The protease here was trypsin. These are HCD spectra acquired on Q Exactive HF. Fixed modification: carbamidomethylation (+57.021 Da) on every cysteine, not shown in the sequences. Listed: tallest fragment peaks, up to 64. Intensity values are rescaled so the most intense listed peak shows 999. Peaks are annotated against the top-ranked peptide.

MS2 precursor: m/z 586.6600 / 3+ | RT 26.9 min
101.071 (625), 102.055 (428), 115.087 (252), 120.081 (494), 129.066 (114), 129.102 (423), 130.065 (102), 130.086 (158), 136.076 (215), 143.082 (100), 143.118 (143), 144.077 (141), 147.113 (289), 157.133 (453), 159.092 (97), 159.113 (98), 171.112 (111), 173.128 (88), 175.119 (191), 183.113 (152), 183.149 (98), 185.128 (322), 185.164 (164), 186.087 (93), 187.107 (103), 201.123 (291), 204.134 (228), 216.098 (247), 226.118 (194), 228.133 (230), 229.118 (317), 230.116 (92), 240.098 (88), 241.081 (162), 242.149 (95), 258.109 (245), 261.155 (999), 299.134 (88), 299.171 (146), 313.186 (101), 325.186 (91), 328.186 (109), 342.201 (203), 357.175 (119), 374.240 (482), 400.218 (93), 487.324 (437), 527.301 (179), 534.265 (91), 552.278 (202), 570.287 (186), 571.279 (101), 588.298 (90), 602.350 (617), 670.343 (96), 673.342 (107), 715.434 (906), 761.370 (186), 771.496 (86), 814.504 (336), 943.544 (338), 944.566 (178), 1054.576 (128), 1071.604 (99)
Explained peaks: 147.113 is y1 +K; 204.134 is y2 +G; 261.155 is y3 +G; 374.240 is y4 +L; 487.324 is y5 +L; 602.350 is y6 +D; 715.434 is y7 +L; 814.504 is y8 +V; 943.544 is y9 +E; 1071.604 is y10 +Q; 185.128 is b2 +LA; 299.171 is b3 +N; 400.218 is b4 +T; 588.298 is b6 +TS; 129.102 is y1-H2O; 130.086 is y1-NH3; 187.107 is y2-NH3; 1054.576 is y10-NH3; 527.301 is y10-H2O^2; 570.287 is b6-H2O; 670.343 is b7-NH3; 157.133 is a2; 143.118 is int LG-CO; 171.112 is int LG; 186.087 is int AN; 201.123 is int EV-CO; 216.098 is int NT; 228.133 is int VQ; 229.118 is int EV; 240.098 is int QE-H2O; 258.109 is int QE; 328.186 is int VLD; 342.201 is int EVL; 357.175 is int VQE; 101.071 is imm Q; 102.055 is imm E
Match: LANTTSVQEVLDLLGGK, probability 99%
Mods: none
Formula: C76H132N20O27
Calculated monoisotopic mass: 1756.9571 Da
Intensity explained: 72%
Neutral mass: 1756.958 Da
Order not fixed by the main ion series: L1-A2, T5-S6